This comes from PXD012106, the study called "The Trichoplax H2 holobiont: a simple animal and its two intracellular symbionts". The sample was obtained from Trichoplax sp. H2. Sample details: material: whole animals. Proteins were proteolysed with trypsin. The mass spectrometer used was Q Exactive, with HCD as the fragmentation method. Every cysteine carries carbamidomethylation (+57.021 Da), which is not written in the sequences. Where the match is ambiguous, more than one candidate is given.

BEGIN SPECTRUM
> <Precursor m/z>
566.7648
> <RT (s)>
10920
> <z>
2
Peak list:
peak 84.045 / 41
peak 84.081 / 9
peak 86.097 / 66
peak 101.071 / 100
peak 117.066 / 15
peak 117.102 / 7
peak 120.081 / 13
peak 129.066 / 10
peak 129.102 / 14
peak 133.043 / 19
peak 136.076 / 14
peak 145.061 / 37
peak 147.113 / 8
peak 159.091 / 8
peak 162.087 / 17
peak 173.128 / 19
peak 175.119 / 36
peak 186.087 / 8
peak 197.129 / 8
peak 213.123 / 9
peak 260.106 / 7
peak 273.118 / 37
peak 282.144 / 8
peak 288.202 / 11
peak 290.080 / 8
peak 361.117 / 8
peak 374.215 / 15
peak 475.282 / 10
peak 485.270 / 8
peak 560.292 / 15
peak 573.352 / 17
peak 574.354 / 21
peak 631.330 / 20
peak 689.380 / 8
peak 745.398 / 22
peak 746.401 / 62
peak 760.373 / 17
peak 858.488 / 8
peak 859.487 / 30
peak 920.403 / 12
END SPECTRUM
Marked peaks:
175.119 y1 +R
374.215 y3 +AQ
560.292 y4 +W
631.330 y5 +A
760.373 y6 +E
920.403 y7 +C
213.123 b2 +[Acetyl]-AV
84.045 imm. E-H2O
101.071 imm. Q
133.043 imm. C(cam)
159.091 imm. W
Top candidate: [Acetyl]-AVCEAWAQR, confident
Mods: acetylation on the N-terminus
Mass error: +1.7 ppm
Intensity explained: 36%
Bond coverage: 6 of 8
From protein: Expressed protein (TRIADDRAFT_64122, B3S3A2)
Location: 2-10
Residues whose order the peaks leave open: A1-V2, A7-Q8
Likely also present: SGQLGDVWLR/2 at m/z 565.80, with b2 145.061, b3 273.118, y2 288.202, y4 573.352, y6 745.398, y7 858.488